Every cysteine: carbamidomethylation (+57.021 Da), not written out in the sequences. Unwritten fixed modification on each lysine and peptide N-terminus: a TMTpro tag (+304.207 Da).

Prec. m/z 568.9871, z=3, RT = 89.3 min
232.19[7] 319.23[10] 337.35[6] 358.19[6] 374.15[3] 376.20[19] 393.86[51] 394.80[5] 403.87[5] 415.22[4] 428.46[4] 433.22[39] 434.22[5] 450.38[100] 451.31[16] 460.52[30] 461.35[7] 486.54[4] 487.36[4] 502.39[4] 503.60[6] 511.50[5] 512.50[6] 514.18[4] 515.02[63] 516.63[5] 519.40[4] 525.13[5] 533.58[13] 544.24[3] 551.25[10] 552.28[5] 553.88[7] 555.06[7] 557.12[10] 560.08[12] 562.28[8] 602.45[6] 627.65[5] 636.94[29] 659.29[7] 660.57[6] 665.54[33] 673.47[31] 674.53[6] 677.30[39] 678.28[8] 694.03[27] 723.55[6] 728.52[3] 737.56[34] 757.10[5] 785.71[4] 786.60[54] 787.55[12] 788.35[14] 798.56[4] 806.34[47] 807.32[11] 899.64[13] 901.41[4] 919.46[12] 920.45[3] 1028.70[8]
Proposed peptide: LLAALLEDEGGSGR [0.99]
Modified residues: only the fixed ones | Elemental formula: C67[13C]7H126N18[15N]2O25 | Calculated monoisotopic mass: 1703.9379 Da | Precursor error: +0.9 ppm | Bonds covered: 10 of 13 | From protein: Talin-1 (TLN1, Q9Y490) | Protein's organism: Homo sapiens | Residues the ladder does not order: L1-A3, G13-R14
Marked peaks: [(232.19, "y2 +GR"), (319.23, "y3 +S"), (376.20, "y4 +G"), (433.22, "y5 +G"), (562.28, "y6 +E"), (677.30, "y7 +D"), (806.34, "y8 +E"), (403.87, "y8^2"), (919.46, "y9 +L"), (460.52, "y9^2"), (602.45, "b3 +LLA"), (673.47, "b4 +A"), (786.60, "b5 +L"), (393.86, "b5^2"), (899.64, "b6 +L"), (450.38, "b6^2"), (1028.70, "b7 +E"), (515.02, "b7^2"), (636.94, "b9^2 +DE"), (665.54, "b10^2 +G"), (694.03, "b11^2 +G"), (737.56, "b12^2 +S"), (358.19, "y4-H2O"), (415.22, "y5-H2O"), (544.24, "y6-H2O"), (659.29, "y7-H2O"), (788.35, "y8-H2O"), (901.41, "y9-H2O"), (434.22, "y5 M+1"), (674.53, "b4 M+1"), (678.28, "y7 M+1"), (787.55, "b5 M+1"), (807.32, "y8 M+1"), (920.45, "y9 M+1")]

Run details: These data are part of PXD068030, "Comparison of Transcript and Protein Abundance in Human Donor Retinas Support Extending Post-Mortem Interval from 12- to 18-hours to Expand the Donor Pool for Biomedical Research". Origin (species): Homo sapiens. Experimental condition: material: retina (macular punch inferior to fovea); mixed in multiplex: post-mortem interval 12 h and 18 h, 7 donors; fraction: high pH fraction 29% acetonitrile. Proteolysis was carried out with trypsin. Setup: Orbitrap Eclipse, CID. Expect fragment mass errors of up to 0.5 m/z.